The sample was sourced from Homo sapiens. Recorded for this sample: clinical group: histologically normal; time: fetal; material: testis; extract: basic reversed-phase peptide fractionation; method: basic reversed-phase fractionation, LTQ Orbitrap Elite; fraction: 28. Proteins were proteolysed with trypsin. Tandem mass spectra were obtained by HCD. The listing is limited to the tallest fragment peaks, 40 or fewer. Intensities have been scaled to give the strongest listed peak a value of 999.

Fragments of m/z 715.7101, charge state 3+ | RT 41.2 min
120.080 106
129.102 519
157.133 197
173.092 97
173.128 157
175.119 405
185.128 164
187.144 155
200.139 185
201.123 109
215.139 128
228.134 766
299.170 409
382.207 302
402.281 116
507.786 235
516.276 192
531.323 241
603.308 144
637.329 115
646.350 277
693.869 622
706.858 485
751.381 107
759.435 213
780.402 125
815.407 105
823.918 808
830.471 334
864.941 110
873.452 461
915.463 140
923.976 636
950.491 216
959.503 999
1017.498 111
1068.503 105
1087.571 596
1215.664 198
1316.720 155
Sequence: [+43.0058]-AIATVSENTKQEAIDEVKR (secure, 99%)
Modifications: carbamylation on the N-terminus
Formula: C89H153N27O34
Monoisotopic mass: 2144.1073 Da
Explained intensity: 65%
Bonds covered: 14 of 18
Protein: Rab GTPase-binding effector protein 1 (RABEP1, Q15276)
Taxon: Homo sapiens
Precursor neutral mass: 2144.108 Da
Assignments: 157.133 int IA-CO, 173.092 int AT, 173.128 int TV-CO, 175.119 y1, 185.128 int IA, 200.139 a2, 201.123 int TV, 228.134 b2, 299.170 b3, 382.207 b4-H2O, 402.281 y3, 531.323 y4, 646.350 y5, 759.435 y6, 780.402 y13(2+), 815.407 y14-NH3(2+), 823.918 y14(2+), 830.471 y7, 864.941 y15-NH3(2+), 873.452 y15(2+), 915.463 y16-NH3(2+), 923.976 y16(2+), 950.491 y17-H2O(2+), 1087.571 y9, 1215.664 y10, 1316.720 y11